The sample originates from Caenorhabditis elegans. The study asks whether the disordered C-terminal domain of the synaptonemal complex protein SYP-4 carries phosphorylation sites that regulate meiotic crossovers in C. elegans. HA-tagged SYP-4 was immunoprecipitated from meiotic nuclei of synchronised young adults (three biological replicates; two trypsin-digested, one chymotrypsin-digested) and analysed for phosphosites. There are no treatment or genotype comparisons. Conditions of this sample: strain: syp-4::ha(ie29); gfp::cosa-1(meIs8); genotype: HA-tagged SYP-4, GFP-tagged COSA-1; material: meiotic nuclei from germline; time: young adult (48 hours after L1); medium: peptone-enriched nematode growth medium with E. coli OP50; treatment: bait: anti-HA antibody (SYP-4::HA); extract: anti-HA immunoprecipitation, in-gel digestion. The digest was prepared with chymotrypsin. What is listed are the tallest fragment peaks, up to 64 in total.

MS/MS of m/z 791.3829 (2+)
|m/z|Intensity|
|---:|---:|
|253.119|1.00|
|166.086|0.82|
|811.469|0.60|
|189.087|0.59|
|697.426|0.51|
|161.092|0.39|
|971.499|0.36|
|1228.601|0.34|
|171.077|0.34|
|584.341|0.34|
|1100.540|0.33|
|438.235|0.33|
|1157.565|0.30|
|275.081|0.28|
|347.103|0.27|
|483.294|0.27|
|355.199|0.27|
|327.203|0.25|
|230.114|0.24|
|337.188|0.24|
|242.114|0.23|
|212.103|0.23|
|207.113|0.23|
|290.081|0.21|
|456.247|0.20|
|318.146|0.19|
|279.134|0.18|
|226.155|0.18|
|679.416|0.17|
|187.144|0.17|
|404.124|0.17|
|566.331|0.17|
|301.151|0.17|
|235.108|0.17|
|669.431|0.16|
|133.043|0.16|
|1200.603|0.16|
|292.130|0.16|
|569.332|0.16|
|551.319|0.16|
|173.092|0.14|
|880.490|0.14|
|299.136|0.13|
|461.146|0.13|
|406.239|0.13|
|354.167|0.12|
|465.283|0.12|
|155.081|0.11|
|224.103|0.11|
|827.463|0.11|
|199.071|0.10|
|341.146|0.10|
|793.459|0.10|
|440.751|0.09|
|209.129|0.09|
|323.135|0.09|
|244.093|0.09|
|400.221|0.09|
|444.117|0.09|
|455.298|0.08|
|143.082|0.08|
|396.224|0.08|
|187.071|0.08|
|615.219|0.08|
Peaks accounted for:
  166.09 y1 +F
  253.12 y2 +S
  354.17 y3 +T
  226.16 b2 +KP
  483.29 b5 +GSI
  584.34 b6 +T
  697.43 b7 +I
  811.47 b8 +N
  406.24 b8++
  971.50 b9 +C[Carbamidomethyl]
  1100.54 b10 +E
  1157.57 b11 +G
  1228.60 b12 +A
  235.11 y2-H2O
  209.13 b2-NH3
  465.28 b5-H2O
  566.33 b6-H2O
  679.42 b7-H2O
  793.46 b8-H2O
  455.30 a5
  669.43 a7
  1200.60 a12
  155.08 int PG
  161.09 int TS-CO
  171.08 int TS-H2O
  173.09 int AT
  187.07 int EG
  189.09 int TS
  212.10 int GAT-H2O
  224.10 int PGS-H2O
  230.11 int GAT
  242.11 int PGS
  275.08 int NC[Carbamidomethyl]
  290.08 int C[Carbamidomethyl]E
  347.10 int C[Carbamidomethyl]EG
  355.20 int PGSI
  404.12 int NC[Carbamidomethyl]E
  456.25 int PGSIT
  461.15 int NC[Carbamidomethyl]EG
  569.33 int PGSITI
  133.04 imm C(cam)
Proposed peptide: KPGSITINC[Carbamidomethyl]EGATSF - very strong
PTMs: carbamidomethylation on C9 | Formula: C67H108N18O24S | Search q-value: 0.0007 | Source protein: Probable sodium/potassium-transporting ATPase subunit beta-3 (nkb-3, Q9XUY5) | Taxon: Caenorhabditis elegans | Neutral mass: 1580.751 Da | Residues the ladder does not order: K1-P2, G3-I5